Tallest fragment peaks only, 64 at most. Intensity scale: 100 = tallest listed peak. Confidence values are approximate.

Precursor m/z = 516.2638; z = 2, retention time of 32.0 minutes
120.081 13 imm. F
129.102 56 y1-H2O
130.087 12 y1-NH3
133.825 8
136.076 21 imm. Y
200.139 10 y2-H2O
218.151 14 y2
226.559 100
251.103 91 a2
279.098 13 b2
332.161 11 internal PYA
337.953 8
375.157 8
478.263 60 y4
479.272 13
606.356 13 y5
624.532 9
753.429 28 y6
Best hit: DYFKPYAK
Probability: 99%
Modifications: none | Theoretical neutral mass: 1030.5124 Da | Matched intensity: 70% | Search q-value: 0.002 | Protein match: FecR domain-containing protein (NA23_00060, A0AAI8CJS5) | Protein's organism: Fervidobacterium islandicum | Residues the ladder does not order: D1-Y2, P5-Y6, A7-K8

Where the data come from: The analysed material came from Fervidobacterium islandicum. Recorded for this sample: strain: H-21; genome: CP126499. Cleavage enzyme: trypsin. Note that the instrument was Orbitrap Exploris 480.